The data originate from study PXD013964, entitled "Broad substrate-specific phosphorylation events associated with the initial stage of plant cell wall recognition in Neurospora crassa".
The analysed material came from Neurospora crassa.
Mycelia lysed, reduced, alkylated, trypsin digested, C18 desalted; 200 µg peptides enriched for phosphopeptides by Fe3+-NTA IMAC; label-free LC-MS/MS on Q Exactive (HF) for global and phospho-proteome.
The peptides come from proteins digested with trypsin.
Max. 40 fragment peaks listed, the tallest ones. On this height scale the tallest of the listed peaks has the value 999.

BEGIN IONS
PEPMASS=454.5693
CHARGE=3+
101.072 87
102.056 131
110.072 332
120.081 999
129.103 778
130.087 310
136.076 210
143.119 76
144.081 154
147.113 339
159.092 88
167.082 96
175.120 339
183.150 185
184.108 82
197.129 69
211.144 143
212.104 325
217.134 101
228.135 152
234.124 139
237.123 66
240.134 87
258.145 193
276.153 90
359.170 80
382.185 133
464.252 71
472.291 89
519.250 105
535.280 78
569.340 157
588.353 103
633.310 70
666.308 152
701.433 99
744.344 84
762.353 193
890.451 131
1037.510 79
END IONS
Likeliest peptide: LPNFKEDELEK [confident, 99%]
Elemental formula: C61H96N14O21
Theoretical neutral mass: 1360.6874 Da
Error: -1.0 ppm
Bonds covered: 7 of 10
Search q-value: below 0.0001
From protein: assimilatory sulfite reductase (NADPH) (cys-2, Q7RZE3)
Residues: 491-501
Species: Neurospora crassa
Measured neutral mass: 1360.686 Da
Order taken from the database: L1-P2, D7-L9
Peak annotations: E immonium (102.056) | F immonium (120.081) | y(1)-H2O+ (129.103) | y(1)-NH3+ (130.087) | y(1)+ (147.113) | a(2)+ (183.150) | b(2)+ (211.144) | y(2)-H2O+ (258.145) | y(2)+ (276.153) | int(PNF) (359.170) | y(5)+ (633.310) | y(6)-H2O+ (744.344) | y(6)+ (762.353) | y(7)+ (890.451) | y(8)+ (1037.510)